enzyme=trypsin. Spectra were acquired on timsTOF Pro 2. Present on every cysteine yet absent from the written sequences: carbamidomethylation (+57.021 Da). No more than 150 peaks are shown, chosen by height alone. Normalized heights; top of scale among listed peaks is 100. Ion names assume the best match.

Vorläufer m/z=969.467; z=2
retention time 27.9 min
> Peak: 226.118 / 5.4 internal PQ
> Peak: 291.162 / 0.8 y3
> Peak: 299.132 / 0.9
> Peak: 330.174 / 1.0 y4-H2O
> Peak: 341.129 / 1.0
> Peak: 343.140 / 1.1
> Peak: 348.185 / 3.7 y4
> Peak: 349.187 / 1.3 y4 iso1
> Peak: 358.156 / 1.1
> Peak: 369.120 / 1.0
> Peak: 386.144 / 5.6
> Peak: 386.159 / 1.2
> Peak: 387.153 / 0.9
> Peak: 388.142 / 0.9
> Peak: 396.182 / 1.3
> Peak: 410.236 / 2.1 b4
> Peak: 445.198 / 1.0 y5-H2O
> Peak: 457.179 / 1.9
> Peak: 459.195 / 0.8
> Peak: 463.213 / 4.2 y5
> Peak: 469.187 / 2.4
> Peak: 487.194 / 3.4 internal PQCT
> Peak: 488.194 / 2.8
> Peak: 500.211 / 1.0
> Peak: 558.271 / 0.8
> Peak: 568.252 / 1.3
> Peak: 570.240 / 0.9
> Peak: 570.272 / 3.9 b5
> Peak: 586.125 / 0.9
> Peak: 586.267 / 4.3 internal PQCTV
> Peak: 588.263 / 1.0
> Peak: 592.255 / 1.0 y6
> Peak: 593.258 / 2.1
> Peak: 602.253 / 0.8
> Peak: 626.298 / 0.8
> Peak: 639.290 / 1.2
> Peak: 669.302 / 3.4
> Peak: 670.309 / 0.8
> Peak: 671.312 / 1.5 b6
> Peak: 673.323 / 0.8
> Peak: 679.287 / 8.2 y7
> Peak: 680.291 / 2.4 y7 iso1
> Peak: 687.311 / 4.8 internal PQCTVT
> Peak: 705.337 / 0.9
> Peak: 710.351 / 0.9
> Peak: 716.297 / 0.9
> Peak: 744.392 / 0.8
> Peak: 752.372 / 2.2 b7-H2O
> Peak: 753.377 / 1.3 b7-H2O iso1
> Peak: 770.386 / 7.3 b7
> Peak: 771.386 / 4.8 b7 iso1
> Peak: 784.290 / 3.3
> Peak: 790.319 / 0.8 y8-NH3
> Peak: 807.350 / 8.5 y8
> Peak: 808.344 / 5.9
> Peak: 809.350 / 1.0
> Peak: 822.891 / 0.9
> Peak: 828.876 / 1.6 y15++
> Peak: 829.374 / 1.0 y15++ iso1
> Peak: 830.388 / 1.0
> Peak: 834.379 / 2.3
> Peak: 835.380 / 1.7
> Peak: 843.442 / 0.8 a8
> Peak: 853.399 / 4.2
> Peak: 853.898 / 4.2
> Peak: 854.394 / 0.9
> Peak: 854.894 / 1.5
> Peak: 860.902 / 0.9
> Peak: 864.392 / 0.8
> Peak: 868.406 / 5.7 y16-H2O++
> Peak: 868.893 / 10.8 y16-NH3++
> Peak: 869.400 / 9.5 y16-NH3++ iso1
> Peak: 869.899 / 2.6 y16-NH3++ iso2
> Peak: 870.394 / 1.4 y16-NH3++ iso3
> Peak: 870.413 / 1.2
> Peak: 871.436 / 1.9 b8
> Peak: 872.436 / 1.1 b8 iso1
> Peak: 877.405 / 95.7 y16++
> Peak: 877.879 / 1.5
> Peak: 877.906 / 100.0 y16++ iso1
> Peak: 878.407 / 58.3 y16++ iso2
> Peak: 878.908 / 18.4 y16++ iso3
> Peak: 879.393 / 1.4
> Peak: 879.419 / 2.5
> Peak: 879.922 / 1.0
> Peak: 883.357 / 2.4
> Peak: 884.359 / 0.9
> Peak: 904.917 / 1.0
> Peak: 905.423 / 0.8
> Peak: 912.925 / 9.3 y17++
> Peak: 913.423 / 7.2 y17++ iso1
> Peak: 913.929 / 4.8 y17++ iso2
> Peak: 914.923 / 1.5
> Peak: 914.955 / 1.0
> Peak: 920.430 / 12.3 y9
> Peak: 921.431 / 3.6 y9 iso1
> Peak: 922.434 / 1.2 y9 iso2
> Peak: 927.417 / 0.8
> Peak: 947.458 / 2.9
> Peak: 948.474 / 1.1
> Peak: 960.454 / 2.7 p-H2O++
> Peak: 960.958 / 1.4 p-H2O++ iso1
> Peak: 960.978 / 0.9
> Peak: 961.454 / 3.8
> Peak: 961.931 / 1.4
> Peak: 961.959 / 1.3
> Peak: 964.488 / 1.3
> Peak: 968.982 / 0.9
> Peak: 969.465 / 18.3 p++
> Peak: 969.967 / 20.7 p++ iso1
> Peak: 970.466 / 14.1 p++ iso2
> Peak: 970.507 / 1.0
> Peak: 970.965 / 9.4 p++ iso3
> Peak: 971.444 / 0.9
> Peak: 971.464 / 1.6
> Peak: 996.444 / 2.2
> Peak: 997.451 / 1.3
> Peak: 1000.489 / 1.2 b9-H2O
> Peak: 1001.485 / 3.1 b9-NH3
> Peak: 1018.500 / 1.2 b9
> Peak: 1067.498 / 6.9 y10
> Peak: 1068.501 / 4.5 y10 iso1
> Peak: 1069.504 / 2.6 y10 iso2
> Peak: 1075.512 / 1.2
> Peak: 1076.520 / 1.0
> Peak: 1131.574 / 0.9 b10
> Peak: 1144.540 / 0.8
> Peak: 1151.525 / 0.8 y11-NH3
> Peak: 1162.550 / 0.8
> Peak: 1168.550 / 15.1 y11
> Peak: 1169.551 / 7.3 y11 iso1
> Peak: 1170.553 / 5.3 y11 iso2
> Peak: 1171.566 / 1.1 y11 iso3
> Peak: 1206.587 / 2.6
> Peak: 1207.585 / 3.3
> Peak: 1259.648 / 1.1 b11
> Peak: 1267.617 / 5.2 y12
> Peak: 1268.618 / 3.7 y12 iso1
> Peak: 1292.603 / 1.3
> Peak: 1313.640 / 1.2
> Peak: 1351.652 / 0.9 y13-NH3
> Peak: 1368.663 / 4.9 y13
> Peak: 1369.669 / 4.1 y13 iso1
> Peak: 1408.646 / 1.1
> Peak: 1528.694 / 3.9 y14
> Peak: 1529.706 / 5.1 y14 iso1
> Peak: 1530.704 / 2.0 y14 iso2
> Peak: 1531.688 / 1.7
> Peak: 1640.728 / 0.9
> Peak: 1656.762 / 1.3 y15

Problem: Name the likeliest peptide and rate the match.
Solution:
  LAPQCTVTFLQSEDGSGK | 99%

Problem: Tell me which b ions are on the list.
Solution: b4, b5, b6, b7, b8, b9, b10 and b11.

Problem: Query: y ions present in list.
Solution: y3, y4, y5, y6, y7, y8, y9, y10, y11, y12, y13, y14, y15, y16 and y17.